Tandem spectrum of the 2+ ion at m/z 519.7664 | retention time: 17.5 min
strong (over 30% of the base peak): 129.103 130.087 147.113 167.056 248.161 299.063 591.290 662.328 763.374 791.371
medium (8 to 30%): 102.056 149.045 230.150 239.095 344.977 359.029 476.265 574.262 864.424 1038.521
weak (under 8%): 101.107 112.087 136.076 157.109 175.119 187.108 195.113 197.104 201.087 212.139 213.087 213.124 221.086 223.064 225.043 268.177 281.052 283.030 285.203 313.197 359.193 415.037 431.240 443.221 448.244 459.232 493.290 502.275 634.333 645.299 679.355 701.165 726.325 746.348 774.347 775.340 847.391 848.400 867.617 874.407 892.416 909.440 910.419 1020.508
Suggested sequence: RGVYDAETK
Match probability: 0.99
Calculated mass: 1037.5142 Da | Error: +3.9 ppm | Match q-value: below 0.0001 | Observed mass: 1037.518 Da | Residues the ladder does not order: R1-V3
Fragment assignments: 591.290: b5+, 791.371: b7+, 763.374: a7+, 129.103: y1-H2O+, 147.113: y1+, 130.087: y1-NH3+, 248.161: y2+, 662.328: b6+, 574.262: b5-NH3+, 864.424: a8+, 102.056: immonium E, 1038.521: p+, 230.150: y2-H2O+, 476.265: b4+, 448.244: y4+, 634.333: a6+, 285.203: a3+, 136.076: immonium Y, 359.193: y3-H2O+, 197.104: b2-NH3+, 101.107: immonium K, 112.087: immonium R-NH3, 645.299: b6-NH3+, 892.416: b8+, 774.347: b7-NH3+, 874.407: b8-H2O+, 201.087: internal AE, 313.197: b3+, 459.232: b4-NH3+, 726.325: y6+

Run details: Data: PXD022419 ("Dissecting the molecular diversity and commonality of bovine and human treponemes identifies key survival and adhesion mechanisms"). The sample: material: cell pellet. The proteins had been digested by trypsin. Instrument of acquisition: Q Exactive.